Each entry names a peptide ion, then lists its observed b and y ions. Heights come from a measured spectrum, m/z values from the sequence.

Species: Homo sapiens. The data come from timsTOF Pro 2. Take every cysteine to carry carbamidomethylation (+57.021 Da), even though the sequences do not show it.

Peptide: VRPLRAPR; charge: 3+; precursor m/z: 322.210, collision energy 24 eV
175.119: 37 "y(1)+"
256.177: 100 "b(2)+"
272.172: 31 "y(2)+"
311.711: 64 "b(5)++"
343.209: 51 "y(3)+"
355.227: 57 "y(6)++"
466.314: 25 "b(4)+"

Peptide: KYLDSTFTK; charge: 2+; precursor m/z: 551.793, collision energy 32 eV
248.160: 38 "y(2)+"
292.166: 34 "b(2)+"
395.229: 69 "y(3)+"
405.250: 44 "b(3)+"
496.277: 28 "y(4)+"
520.277: 40 "b(4)+"
583.309: 54 "y(5)+"
607.309: 19 "b(5)+"
698.336: 9 "y(6)+"
708.356: 9 "b(6)+"
811.420: 100 "y(7)+"
855.425: 22 "b(7)+"
956.472: 67 "b(8)+"
974.483: 25 "y(8)+"

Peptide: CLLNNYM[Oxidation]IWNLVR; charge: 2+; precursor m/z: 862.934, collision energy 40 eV
274.122: 100 "b(2)+"
387.206: 76 "b(3)+"
387.271: 58 "y(3)+"
501.249: 47 "b(4)+"
501.314: 65 "y(4)+"
615.292: 33 "b(5)+"
687.394: 56 "y(5)+"
778.355: 64 "b(6)+"
800.478: 27 "y(6)+"
947.513: 32 "y(7)+"
1110.576: 29 "y(8)+"
1224.554: 15 "b(9)+"
1224.619: 35 "y(9)+"
1338.662: 66 "y(10)+"

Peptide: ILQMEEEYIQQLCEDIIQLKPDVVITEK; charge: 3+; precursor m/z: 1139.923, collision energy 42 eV
355.234: 29 "b(3)+"
377.203: 23 "y(3)+"
486.274: 56 "b(4)+"
490.287: 73 "y(4)+"
514.803: 37 "y(9)++"
589.356: 35 "y(5)+"
615.317: 87 "b(5)+"
635.374: 100 "y(11)++"
691.916: 23 "y(12)++"
744.360: 72 "b(6)+"
748.458: 27 "y(13)++"
803.451: 28 "y(7)+"
805.972: 51 "y(14)++"
870.493: 48 "y(15)++"
873.402: 21 "b(7)+"
900.504: 54 "y(8)+"
950.508: 69 "y(16)++"
1007.050: 12 "y(17)++"
1028.599: 23 "y(9)+"
1036.466: 66 "b(8)+"
1071.080: 86 "y(18)++"
1135.109: 46 "y(19)++"
1149.550: 51 "b(9)+"
1191.651: 67 "y(20)++"
1259.632: 83 "b(20)++"
1269.741: 10 "y(11)+"
1273.183: 76 "y(21)++"
1277.608: 57 "b(10)+"
1337.704: 13 "y(22)++"
1365.672: 53 "b(22)++"
1382.825: 44 "y(12)+"
1402.225: 37 "y(23)++"
1405.667: 42 "b(11)+"
1466.747: 40 "y(24)++"
1495.909: 10 "y(13)+"
1518.751: 19 "b(12)+"
1532.267: 51 "y(25)++"
1652.838: 69 "y(27)++"

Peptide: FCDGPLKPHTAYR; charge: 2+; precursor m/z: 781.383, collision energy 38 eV
423.133: 67 "b(3)+"
480.155: 11 "b(4)+"
510.267: 60 "y(4)+"
577.208: 27 "b(5)+"
647.326: 11 "y(5)+"
690.292: 30 "b(6)+"
744.379: 100 "y(6)+"
818.387: 87 "b(7)+"
872.474: 96 "y(7)+"
1082.611: 54 "y(9)+"
1139.632: 70 "y(10)+"
1153.546: 31 "b(10)+"
1254.659: 24 "y(11)+"

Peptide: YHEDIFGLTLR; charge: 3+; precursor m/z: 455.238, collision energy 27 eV
288.203: 22 "y(2)+"
301.130: 28 "b(2)+"
389.251: 69 "y(3)+"
430.172: 44 "b(3)+"
502.335: 100 "y(4)+"
545.199: 41 "b(4)+"
559.356: 62 "y(5)+"
658.283: 44 "b(5)+"
706.425: 49 "y(6)+"
862.373: 51 "b(7)+"

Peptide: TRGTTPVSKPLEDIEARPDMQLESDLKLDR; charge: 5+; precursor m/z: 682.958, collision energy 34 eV
307.666: 47 "b(6)++"
517.273: 59 "b(5)+"
531.325: 46 "y(4)+"
644.409: 37 "y(5)+"
713.394: 41 "b(7)+"
800.426: 12 "b(8)+"
846.468: 24 "y(7)+"
893.959: 24 "y(15)++"
928.521: 23 "b(9)+"
958.481: 57 "y(16)++"
975.511: 33 "y(8)+"
1072.536: 56 "y(18)++"
1137.057: 100 "y(19)++"
1193.600: 11 "y(20)++"
1242.126: 12 "y(21)++"
1347.694: 41 "y(11)+"

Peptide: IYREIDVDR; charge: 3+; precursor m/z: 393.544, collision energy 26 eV
389.214: 100 "y(3)+"
433.256: 74 "b(3)+"
451.738: 65 "y(7)++"
504.241: 42 "y(4)+"
533.270: 91 "y(8)++"
617.325: 56 "y(5)+"
675.382: 55 "b(5)+"
790.409: 52 "b(6)+"

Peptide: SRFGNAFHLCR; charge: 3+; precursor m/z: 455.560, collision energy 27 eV
293.150: 23 "y(4)++"
390.693: 100 "b(7)++"
391.209: 19 "b(3)+"
448.230: 27 "b(4)+"
448.234: 32 "y(3)+"
561.269: 42 "y(9)++"
562.273: 15 "b(5)+"
585.293: 46 "y(4)+"
732.361: 7 "y(5)+"

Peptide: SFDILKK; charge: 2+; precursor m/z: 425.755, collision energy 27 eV
235.108: 96 "b(2)+"
275.208: 100 "y(2)+"
350.135: 55 "b(3)+"
388.292: 50 "y(3)+"
463.219: 20 "b(4)+"
501.376: 18 "y(4)+"
616.403: 43 "y(5)+"
763.471: 20 "y(6)+"